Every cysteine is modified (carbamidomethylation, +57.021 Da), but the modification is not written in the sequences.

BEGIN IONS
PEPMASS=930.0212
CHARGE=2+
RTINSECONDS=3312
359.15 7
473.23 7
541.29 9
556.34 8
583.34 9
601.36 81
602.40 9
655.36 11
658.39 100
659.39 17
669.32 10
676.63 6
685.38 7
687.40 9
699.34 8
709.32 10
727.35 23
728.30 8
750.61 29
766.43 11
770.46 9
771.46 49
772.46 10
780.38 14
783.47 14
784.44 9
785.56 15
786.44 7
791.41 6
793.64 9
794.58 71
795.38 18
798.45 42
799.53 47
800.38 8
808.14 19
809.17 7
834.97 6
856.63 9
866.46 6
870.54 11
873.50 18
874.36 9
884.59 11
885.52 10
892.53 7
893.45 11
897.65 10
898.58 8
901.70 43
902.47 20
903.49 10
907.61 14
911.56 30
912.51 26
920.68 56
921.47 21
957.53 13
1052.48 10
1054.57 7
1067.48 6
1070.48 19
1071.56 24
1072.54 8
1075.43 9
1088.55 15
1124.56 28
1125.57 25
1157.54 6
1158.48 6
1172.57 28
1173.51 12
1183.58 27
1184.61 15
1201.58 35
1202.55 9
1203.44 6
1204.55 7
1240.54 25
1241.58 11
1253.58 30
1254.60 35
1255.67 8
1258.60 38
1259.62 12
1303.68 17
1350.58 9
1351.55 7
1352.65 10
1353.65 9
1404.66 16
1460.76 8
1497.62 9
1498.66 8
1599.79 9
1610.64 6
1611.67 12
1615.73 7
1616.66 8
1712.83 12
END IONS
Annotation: 601.36 = y_5, 658.39 = y_6 +G, 771.46 = y_7 +L, 870.54 = y_8 +V, 957.53 = y_9 +S, 1071.56 = y_10 +N, 1172.57 = y_11 +T, 1303.68 = y_12 +M, 1404.66 = y_13 +T, 873.50 = y_16(2+) +EVL, 556.34 = b_5, 687.40 = b_6 +M, 1088.55 = b_10, 1201.58 = b_11 +L, 1258.60 = b_12 +G, 1599.79 = b_15 +PPF, 1712.83 = b_16 +L, 583.34 = y_5-18, 1054.57 = y_10-17, 669.32 = b_6-18, 770.46 = b_7-18, 1070.48 = b_10-18, 1183.58 = b_11-18, 1240.54 = b_12-18, 920.68 = p-18(2+), 602.40 = y_5+i, 772.46 = y_7+i, 1072.54 = y_10+i, 1173.51 = y_11+i, 1202.55 = b_11+i, 1259.62 = b_12+i
Hits:
- LEVLTMTNSVLGPPFLK [99%]
Modified residues: none
Molecular formula: C86H143N19O24S
Monoisotopic mass: 1858.0274 Da
Mass error: +0.2 ppm
Explained intensity: 42%
Observed mass: 1858.028 Da
Residues whose order the peaks leave open: E2-L4, P13-F15

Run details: Experimental condition: run type: standard; material: synthetic tryptic peptide pool. For these measurements the instrument was Orbitrap Fusion ETD and fragmentation was done by CID. Fragment m/z values are accurate only to about 0.5. Sample: chemically synthesised peptides.